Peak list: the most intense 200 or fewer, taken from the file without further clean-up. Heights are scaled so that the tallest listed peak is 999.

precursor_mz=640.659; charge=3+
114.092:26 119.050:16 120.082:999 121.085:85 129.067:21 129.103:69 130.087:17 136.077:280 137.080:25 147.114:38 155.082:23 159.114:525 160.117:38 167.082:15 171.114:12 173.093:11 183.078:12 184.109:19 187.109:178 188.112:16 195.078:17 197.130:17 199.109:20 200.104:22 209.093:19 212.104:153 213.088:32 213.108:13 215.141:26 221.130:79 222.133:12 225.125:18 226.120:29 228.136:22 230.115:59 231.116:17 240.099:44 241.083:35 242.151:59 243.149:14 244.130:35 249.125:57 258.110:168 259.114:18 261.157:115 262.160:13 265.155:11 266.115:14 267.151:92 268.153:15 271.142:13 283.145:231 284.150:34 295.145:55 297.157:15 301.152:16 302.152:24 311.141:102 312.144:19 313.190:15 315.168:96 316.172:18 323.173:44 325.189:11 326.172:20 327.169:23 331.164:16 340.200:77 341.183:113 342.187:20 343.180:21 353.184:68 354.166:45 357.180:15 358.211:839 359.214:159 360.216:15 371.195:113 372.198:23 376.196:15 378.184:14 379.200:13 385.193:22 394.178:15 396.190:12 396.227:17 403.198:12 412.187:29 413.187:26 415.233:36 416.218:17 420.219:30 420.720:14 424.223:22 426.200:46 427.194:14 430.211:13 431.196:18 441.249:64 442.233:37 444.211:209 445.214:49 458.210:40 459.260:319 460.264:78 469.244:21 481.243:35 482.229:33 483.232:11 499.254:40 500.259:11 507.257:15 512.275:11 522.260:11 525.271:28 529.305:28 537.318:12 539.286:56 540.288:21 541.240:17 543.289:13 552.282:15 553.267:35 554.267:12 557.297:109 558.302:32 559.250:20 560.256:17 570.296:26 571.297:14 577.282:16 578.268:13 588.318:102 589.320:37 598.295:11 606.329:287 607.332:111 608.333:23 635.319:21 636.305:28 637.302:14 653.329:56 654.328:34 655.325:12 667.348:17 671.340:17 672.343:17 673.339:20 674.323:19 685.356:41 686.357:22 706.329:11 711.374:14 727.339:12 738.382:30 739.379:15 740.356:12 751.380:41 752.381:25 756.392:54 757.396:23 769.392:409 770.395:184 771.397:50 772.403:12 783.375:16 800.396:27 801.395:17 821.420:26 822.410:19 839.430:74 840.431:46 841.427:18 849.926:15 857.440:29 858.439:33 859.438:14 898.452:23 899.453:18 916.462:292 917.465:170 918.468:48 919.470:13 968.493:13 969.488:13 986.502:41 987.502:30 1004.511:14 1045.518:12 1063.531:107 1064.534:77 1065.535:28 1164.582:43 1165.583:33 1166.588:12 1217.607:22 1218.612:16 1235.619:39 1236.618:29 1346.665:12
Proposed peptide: SVQEIQATFFYFTPNK
Probability correct: 99%
Calculated monoisotopic mass: 1918.9465 Da | Explained intensity: 85% | Cleavages seen: 14 of 15 | Order taken from the database: S1-V2
Assigned peaks:
immonium F: 120.082
immonium F iso1: 121.085
y1-H2O: 129.103
y1-NH3: 130.087
immonium Y: 136.077
immonium Y iso1: 137.080
y1: 147.114
int AT-H2O: 155.082
a2: 159.114
a2 iso1: 160.117
int TP-CO: 171.114
int AT: 173.093
int PN-CO: 184.109
b2: 187.109
b2 iso1: 188.112
int TP: 199.109
int QA: 200.104
int PN: 212.104
int PN iso1: 213.108
y4-H2O 2+: 221.130
int VQ: 228.136
int QE-CO: 230.115
int TF-H2O: 231.116
int QE-H2O: 240.099
int IQ: 242.151
y2-H2O: 243.149
y2-NH3: 244.130
int TF: 249.125
int QE: 258.110
int QE iso1: 259.114
y2: 261.157
y2 iso1: 262.160
int FF-CO: 267.151
int FF-CO iso1: 268.153
int FY-CO: 283.145
int FY-CO iso1: 284.150
int FF: 295.145
b3-H2O: 297.157
int QAT: 301.152
int FY: 311.141
int FY iso1: 312.144
int IQA: 313.190
b3: 315.168
b3 iso1: 316.172
y3-H2O: 340.200
y3-NH3: 341.183
y3-NH3 iso1: 342.187
int QEI-H2O: 353.184
int VQE: 357.180
y3: 358.211
y3 iso1: 359.214
y3 iso2: 360.216
int QEI: 371.195
int QEI iso1: 372.198
y6-H2O 2+: 376.196
int YFT-H2O: 394.178
int YFT: 412.187
a4: 416.218
b4-H2O: 426.200
y4-H2O: 441.249
y4-NH3: 442.233
b4: 444.211
b4 iso1: 445.214
int FFY: 458.210
y4: 459.260
y4 iso1: 460.264
int QEIQ: 499.254
int QEIQ iso1: 500.259
a5: 529.305
b5-H2O: 539.286
b5-H2O iso1: 540.288
b5: 557.297
b5 iso1: 558.302
y5-H2O: 588.318
y5-H2O iso1: 589.320
y5: 606.329
y5 iso1: 607.332
y5 iso2: 608.333
b6-H2O: 667.348
y11-H2O 2+: 673.339
b6: 685.356
b6 iso1: 686.357
b7-H2O: 738.382
b7-H2O iso1: 739.379
y6-H2O: 751.380
y6-H2O iso1: 752.381
b7: 756.392
b7 iso1: 757.396
y6: 769.392
y6 iso1: 770.395
y6 iso2: 771.397
y6 iso3: 772.403
b8-H2O: 839.430
b8-H2O iso1: 840.431
b8: 857.440
y7-H2O: 898.452
y7-H2O iso1: 899.453
y7: 916.462
y7 iso1: 917.465
y7 iso2: 918.468
y7 iso3: 919.470
b9-H2O: 986.502
b9-H2O iso1: 987.502
b9: 1004.511
y8-H2O: 1045.518
y8: 1063.531
y8 iso1: 1064.534
y8 iso2: 1065.535
y9: 1164.582
y9 iso1: 1165.583
y9 iso2: 1166.588
y10-H2O: 1217.607
y10-H2O iso1: 1218.612
y10: 1235.619
y10 iso1: 1236.618

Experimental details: The sample originates from Homo sapiens. For digestion, trypsin was used. The spectra were recorded with HCD fragmentation.